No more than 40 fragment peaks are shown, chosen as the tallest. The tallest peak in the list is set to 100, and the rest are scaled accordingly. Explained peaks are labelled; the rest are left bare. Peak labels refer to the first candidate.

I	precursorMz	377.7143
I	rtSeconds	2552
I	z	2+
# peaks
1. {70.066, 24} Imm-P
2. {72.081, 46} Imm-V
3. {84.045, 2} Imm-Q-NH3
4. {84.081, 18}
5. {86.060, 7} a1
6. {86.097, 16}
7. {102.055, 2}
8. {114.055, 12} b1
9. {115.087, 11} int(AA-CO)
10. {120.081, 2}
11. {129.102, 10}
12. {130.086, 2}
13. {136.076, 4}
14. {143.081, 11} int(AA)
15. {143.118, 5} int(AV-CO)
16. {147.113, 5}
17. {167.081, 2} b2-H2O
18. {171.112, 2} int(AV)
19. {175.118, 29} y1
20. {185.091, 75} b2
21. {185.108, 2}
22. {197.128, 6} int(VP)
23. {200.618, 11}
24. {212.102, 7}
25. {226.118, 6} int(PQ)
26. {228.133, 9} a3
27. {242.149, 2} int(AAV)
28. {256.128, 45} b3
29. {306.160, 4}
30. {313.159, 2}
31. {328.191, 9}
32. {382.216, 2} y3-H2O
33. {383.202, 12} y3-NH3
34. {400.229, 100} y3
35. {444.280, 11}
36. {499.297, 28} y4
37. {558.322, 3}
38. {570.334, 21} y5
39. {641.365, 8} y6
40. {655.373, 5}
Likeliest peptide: [+42.0106]-AAAVPQR 0.99
Modified residues: acetylation on the N-terminus
Calculated mass: 753.4133 Da
Backbone bonds with an ion: 5 of 6
Neutral mass: 753.414 Da
Stretches of unproven order: P5-Q6

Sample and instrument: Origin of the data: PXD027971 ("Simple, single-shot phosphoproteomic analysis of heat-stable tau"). Species in the dataset: Macaca mulatta and Rattus norvegicus. Recorded for this sample: material: dorsolateral prefrontal cortex; time: 25.3 years of age; age group: aged; extract: heat-stable fraction, total lysate (unenriched). Proteins were proteolysed with trypsin. Measurements were performed with Q Exactive as the instrument.